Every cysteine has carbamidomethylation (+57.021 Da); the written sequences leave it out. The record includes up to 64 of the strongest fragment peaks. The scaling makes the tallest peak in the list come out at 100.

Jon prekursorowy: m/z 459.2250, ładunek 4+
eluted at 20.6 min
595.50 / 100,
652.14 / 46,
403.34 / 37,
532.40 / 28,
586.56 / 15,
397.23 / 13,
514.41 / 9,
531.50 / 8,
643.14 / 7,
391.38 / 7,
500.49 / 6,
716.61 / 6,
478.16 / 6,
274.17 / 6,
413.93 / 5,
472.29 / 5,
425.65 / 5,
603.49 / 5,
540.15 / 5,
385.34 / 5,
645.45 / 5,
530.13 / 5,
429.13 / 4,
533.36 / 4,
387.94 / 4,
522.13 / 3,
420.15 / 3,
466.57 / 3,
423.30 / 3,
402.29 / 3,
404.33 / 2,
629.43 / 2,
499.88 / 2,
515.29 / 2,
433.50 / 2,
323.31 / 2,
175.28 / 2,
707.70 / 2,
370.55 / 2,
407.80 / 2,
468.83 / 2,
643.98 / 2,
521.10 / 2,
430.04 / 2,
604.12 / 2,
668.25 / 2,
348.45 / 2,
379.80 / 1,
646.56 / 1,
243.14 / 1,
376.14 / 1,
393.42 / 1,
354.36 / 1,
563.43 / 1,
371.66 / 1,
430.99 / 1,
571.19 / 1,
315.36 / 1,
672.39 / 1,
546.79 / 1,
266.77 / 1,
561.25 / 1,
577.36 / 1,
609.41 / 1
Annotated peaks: 403.34 y3, 532.40 y4, 645.45 y5, 323.31 y5++, 530.13 y8++, 603.49 y9++, 500.49 b4, 629.43 b5, 531.50 b8++, 595.50 b9++, 652.14 b10++, 514.41 y4-H2O, 586.56 b9-H2O++, 397.23 b9+++ or y9-NH3+++, 404.33 y3 iso1, 515.29 y4-H2O iso1, 533.36 y4 iso1, 646.56 y5 iso1
Interpretation: DRLDEM[Oxidation]REQLEEVR
ID confidence: 0.99
PTMs: oxidation on M6
Monoisotopic mass: 1832.8687 Da
Precursor error: +1.2 ppm
Matched intensity: 70%
Bonds covered: 7 of 13
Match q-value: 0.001

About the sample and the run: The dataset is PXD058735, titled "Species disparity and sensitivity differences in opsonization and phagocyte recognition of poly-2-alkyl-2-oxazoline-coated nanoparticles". Enzyme: trypsin. MS2 spectra: CID, acquired on LTQ Orbitrap. The fragment scans are low resolution (about ±0.5 m/z).